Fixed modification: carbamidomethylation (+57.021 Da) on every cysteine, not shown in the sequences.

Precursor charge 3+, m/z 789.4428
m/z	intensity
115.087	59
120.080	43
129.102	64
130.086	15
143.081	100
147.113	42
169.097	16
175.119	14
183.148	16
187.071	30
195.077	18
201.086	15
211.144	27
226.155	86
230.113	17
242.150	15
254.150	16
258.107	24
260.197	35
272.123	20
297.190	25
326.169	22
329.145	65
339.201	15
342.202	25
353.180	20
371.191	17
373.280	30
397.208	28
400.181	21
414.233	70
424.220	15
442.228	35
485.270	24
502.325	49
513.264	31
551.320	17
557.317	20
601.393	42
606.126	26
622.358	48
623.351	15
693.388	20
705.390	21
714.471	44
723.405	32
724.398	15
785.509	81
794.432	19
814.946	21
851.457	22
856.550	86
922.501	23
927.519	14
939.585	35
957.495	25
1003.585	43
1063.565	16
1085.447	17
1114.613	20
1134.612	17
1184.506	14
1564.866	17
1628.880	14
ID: AAEGIAPKPLDATQM[+15.9949]AALVELLK - confident
PTMs: oxidation on M15; Chemical formula: C105H180N26O33S; Calculated monoisotopic mass: 2365.2927 Da; Error: +5.9 ppm; Intensity explained: 80%; Bonds covered: 17 of 22; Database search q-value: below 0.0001; Order not fixed by the main ion series: P7-K8, P9-D11, T13-Q14
Fragment ions: 147.113 y(1), 260.197 y(2), 373.280 y(3), 502.325 y(4), 601.393 y(5), 714.471 y(6), 785.509 y(7), 856.550 y(8), 1003.585 y(9), 1628.880 y(15), 814.946 y(15)++, 927.519 y(17)++, 143.081 b(2), 272.123 b(3), 329.145 b(4), 442.228 b(5), 513.264 b(6), 1063.565 b(11), 1134.612 b(12), 129.102 y(1)-H2O, 130.086 y(1)-NH3, 939.585 y(9)-CH4SO, 1114.613 y(10)-NH3, 557.317 y(10)-H2O++, 424.220 b(5)-H2O, 115.087 a(2), 414.233 a(5), 485.270 a(6), 169.097 int AP, 183.148 int PL-CO, 187.071 int EG, 201.086 int AE, 211.144 int PL, 226.155 int PK, 230.113 int TQ, 242.150 int GIA, 258.107 int AEG, 297.190 int APK, 326.169 int PLD, 339.201 int GIAP, 342.202 int LVE, 371.191 int AEGI, 397.208 int PLDA, 551.320 int PKPLD, 622.358 int PKPLDA

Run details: The digest was prepared with trypsin. MS2 spectra: HCD, acquired on Q Exactive.